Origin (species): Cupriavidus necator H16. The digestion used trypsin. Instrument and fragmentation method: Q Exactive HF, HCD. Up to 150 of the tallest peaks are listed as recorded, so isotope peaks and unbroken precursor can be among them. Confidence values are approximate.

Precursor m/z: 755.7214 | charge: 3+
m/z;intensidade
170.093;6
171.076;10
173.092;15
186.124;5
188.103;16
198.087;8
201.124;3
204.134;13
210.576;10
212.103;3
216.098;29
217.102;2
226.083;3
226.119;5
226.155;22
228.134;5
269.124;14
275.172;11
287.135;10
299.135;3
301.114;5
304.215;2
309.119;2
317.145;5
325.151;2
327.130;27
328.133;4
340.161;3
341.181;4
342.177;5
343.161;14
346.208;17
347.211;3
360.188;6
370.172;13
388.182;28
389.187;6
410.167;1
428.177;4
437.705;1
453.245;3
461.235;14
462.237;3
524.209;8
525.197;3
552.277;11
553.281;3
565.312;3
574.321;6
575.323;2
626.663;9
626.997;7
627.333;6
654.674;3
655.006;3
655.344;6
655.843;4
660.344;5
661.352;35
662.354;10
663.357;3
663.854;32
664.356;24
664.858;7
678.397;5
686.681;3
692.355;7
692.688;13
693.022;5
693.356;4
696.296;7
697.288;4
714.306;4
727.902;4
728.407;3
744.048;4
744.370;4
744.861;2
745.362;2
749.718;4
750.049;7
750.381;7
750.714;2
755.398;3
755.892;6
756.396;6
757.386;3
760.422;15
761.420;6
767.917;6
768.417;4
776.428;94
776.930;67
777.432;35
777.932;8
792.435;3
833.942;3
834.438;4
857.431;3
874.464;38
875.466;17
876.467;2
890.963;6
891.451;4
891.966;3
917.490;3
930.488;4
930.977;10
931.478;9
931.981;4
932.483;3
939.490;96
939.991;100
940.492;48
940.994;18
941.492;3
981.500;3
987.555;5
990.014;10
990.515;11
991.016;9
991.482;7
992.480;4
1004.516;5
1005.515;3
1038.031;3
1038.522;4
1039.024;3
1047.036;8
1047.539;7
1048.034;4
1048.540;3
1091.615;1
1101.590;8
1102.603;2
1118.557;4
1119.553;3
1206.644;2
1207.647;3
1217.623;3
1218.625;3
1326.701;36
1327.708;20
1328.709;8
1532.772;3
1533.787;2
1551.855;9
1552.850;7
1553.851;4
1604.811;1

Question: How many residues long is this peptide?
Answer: 22 residues.

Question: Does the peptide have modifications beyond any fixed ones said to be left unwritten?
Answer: Nope.

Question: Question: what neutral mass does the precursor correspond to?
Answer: The m/z less the proton mass (1.00728), all multiplied by 3, is 2264.142 Da.

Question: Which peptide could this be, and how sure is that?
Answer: ATNTPNDPKPQNINVSIDAAGK (0.99)

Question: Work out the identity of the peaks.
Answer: 173.09 b2, 186.12 y2-H2O, 188.10 TN-CO internal, 198.09 TN-H2O internal, 201.12 SI internal, 204.13 y2, 212.10 PN internal, 216.10 TN internal, 217.10 TN internal isotope, 226.12 PQ internal, 226.16 PK internal, 228.13 NI internal, 269.12 b3-H2O, 275.17 y3, 287.14 b3, 299.14 TNT-H2O internal, 317.15 TNT internal, 327.13 PND internal, 328.13 PND internal isotope, 340.16 PQN internal, 341.18 DPK internal, 342.18 NIN internal, 346.21 y4, 347.21 y4 isotope, 360.19 a4, 370.17 b4-H2O, 388.18 b4, 389.19 b4 isotope, 428.18 TPND internal, 453.25 PQNI internal, 461.24 y5, 462.24 y5 isotope, 552.28 PNDPK internal, 553.28 PNDPK internal isotope, 565.31 PKPQN internal, 574.32 y6, 575.32 y6 isotope, 655.34 y13-NH3²⁺, 655.84 y13-NH3²⁺ isotope, 660.34 y19³⁺, 661.35 y7, 662.35 y7 isotope, 663.36 y7 2nd isotope, 663.85 y13²⁺, 664.36 y13²⁺ isotope, 664.86 y13²⁺ 2nd isotope, 678.40 PKPQNI internal, 696.30 b7-H2O, 714.31 b7, 727.90 y14²⁺, 728.41 y14²⁺ isotope, 744.37 b14-H2O²⁺, 744.86 b14-NH3²⁺, 745.36 b14-NH3²⁺ isotope, 749.72 prec-H2O³⁺, 750.05 prec-NH3³⁺, 750.38 prec-NH3³⁺ isotope, 750.71 prec-NH3³⁺ 2nd isotope, 760.42 y8, 761.42 y8 isotope, 767.92 y15-NH3²⁺, 768.42 y15-NH3²⁺ isotope, 776.43 y15²⁺, 776.93 y15²⁺ isotope, 777.43 y15²⁺ 2nd isotope, 777.93 y15²⁺ 3rd isotope, 833.94 y16²⁺, 834.44 y16²⁺ isotope, 857.43 y9-NH3, 874.46 y9, 875.47 y9 isotope, 876.47 y9 2nd isotope, 890.96 y17²⁺, 930.49 y18-H2O²⁺, 930.98 y18-NH3²⁺, 931.48 y18-NH3²⁺ isotope, 931.98 y18-NH3²⁺ 2nd isotope, 932.48 y18-NH3²⁺ 3rd isotope, 939.49 y18²⁺, 939.99 y18²⁺ isotope, 940.49 y18²⁺ 2nd isotope, 940.99 y18²⁺ 3rd isotope, 981.50 y19-NH3²⁺, 987.56 y10, 990.01 y19²⁺, 990.52 y19²⁺ isotope, 991.02 y19²⁺ 2nd isotope, 1038.03 y20-H2O²⁺, 1038.52 y20-NH3²⁺, 1039.02 y20-NH3²⁺ isotope, 1047.04 y20²⁺, 1047.54 y20²⁺ isotope, 1048.03 y20²⁺ 2nd isotope, 1048.54 y20²⁺ 3rd isotope, 1101.59 y11, 1326.70 y13, 1327.71 y13 isotope, 1328.71 y13 2nd isotope, 1551.86 y15, 1552.85 y15 isotope, 1553.85 y15 2nd isotope, 1604.81 b15